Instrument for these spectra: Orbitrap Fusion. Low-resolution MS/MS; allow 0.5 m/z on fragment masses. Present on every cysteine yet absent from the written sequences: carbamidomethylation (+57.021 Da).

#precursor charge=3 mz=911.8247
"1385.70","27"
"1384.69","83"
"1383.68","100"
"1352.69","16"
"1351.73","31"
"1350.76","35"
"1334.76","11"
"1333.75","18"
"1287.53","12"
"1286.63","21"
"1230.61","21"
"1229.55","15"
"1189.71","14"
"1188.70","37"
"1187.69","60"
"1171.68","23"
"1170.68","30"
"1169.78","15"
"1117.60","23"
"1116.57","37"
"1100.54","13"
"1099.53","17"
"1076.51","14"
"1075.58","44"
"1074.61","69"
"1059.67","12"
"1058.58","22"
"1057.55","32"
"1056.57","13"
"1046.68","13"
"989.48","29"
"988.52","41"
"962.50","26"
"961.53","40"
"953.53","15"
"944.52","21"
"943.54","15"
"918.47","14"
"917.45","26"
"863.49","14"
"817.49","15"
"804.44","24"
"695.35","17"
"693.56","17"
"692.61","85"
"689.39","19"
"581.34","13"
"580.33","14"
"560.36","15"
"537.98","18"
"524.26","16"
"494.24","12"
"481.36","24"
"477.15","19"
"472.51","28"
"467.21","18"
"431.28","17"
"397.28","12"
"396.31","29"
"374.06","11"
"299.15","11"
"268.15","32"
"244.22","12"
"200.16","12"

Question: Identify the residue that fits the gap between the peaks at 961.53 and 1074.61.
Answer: The gap amounts to 113.08; the matching residue is leucine or isoleucine (L/I) at residue mass 113.08.

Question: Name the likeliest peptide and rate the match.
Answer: QVEHPLLSGLLYPGLQALDEEYLK[Label:13C(6)15N(2)] [99%]

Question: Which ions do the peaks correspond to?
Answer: 200.16 [a2], 268.15 [y2], 431.28 [y3], 481.36 [b9++], 494.24 [b4], 537.98 [b10++], 560.36 [y4], 689.39 [y5], 692.61 [y12++], 804.44 [y6], 817.49 [b7], 917.45 [y7], 918.47 [y7 13C], 943.54 [b9-H2O], 944.52 [b9-NH3], 961.53 [b9], 962.50 [b9 13C], 988.52 [y8], 989.48 [y8 13C], 1056.57 [b10-H2O], 1057.55 [b10-NH3], 1058.58 [b10-NH3 13C], 1074.61 [b10], 1075.58 [b10 13C], 1099.53 [y9-NH3], 1100.54 [y9-NH3 13C], 1116.57 [y9], 1117.60 [y9 13C], 1169.78 [b11-H2O], 1170.68 [b11-NH3], 1171.68 [b11-NH3 13C], 1187.69 [b11], 1188.70 [b11 13C], 1229.55 [y10], 1286.63 [y11], 1287.53 [y11 13C], 1333.75 [b12-NH3], 1334.76 [b12-NH3 13C], 1350.76 [b12], 1351.73 [b12 13C], 1383.68 [y12], 1384.69 [y12 13C]